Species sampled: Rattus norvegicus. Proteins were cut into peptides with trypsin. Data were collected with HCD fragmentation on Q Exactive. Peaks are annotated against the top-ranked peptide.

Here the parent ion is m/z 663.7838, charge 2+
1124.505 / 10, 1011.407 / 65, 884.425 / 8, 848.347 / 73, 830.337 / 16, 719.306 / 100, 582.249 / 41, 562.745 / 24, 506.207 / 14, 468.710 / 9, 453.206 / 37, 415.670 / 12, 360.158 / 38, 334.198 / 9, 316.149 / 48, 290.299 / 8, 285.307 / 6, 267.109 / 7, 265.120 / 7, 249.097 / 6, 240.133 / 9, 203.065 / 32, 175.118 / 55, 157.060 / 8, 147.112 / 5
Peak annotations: y1 175.118 | y3 453.206 | y4 582.249 | y5 719.306 | y5^2 360.158 | y6 848.347 | y7 1011.407 | y7^2 506.207 | y8 1124.505 | y8^2 562.745 | b2 203.065 | b3 316.149 | y6-H2O 830.337 | y6-H2O^2 415.670 | internal EH-H2O 249.097 | internal EH 267.109
Candidate: SDLYEHEYDR (near certain)
Chemical formula: C57H79N15O22
Bond coverage: 7 of 9
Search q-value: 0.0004
Source protein: Protein SON (Son, F1MAQ7)
Organism: Rattus norvegicus
Stretches of unproven order: S1-D2, Y8-D9